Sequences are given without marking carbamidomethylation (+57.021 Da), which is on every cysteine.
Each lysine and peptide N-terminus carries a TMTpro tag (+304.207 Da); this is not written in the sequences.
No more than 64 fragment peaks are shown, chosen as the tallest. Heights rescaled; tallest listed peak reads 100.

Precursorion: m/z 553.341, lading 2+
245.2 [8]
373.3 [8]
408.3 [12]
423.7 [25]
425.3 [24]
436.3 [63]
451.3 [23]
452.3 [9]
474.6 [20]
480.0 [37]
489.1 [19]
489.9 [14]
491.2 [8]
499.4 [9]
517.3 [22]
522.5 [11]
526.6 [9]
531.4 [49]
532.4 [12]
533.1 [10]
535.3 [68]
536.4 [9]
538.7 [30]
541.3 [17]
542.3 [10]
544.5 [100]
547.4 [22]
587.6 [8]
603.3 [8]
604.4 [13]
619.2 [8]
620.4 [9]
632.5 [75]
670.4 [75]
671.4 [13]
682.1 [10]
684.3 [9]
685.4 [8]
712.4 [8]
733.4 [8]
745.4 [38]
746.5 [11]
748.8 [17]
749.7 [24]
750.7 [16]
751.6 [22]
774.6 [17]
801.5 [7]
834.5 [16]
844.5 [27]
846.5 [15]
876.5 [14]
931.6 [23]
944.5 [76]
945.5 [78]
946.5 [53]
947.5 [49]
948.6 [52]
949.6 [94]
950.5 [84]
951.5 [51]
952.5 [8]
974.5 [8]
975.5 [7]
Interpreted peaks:
mz,ion
670.4,y6
436.3,b1 +M
632.5,b3 +PV
745.4,b4 +I
844.5,b5 +V
931.6,b6 +S
245.2,y2-NH3
408.3,a1
604.4,a3
544.5,prec-H2O++
671.4,y6 isotope
746.5,b4 isotope
Call: MPVIVSR
P(correct): 0.95
Mods: only the fixed ones | Chemical formula: C43[13C]7H89N11[15N]2O12S | Monoisotopic mass: 1104.6650 Da | Matched intensity: 27% | Organism: Rattus norvegicus | Order taken from the database: P2-V3

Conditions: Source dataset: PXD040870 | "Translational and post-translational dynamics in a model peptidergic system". In terms of species, the sample is from Rattus norvegicus. Sample details: strain: Sprague Dawley; material: supraoptic nucleus (neuronal cell bodies); group: treatments mixed within TMT plex: control and 48 h water deprivation; fraction: 12. For digestion, trypsin was used. MS/MS on Orbitrap Fusion Lumos, fragmentation by CID. Fragment masses are of low resolution, good to about 0.5 m/z.